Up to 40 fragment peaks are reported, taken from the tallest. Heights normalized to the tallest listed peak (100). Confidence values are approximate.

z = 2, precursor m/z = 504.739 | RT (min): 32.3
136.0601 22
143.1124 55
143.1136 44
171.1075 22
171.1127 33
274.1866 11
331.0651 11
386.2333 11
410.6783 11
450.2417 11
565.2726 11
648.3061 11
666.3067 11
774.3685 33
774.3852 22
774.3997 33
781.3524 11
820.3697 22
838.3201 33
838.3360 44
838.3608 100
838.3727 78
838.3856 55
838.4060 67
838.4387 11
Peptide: AVGDTDGM(ox)VK - secure, 99%
Molecular formula: C40H69N11O17S
Monoisotopic mass: 1007.4594 Da
Matched intensity: 30%
Backbone bonds with an ion: 5 of 9
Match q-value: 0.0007
Order taken from the database: A1-V2, G7-K10
Annotated peaks: 171.1127 -> b2 | 410.6783 -> y8-18^2+ | 450.2417 -> y4 | 565.2726 -> y5 | 648.3061 -> y6-18 | 666.3067 -> y6 | 774.3685 -> y8-64 | 781.3524 -> y7 | 838.3608 -> y8

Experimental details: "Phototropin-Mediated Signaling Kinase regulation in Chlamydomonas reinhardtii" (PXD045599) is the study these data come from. The origin of the sample is Chlamydomonas reinhardtii. The peptides come from proteins digested with trypsin. MS/MS acquired on TripleTOF 5600.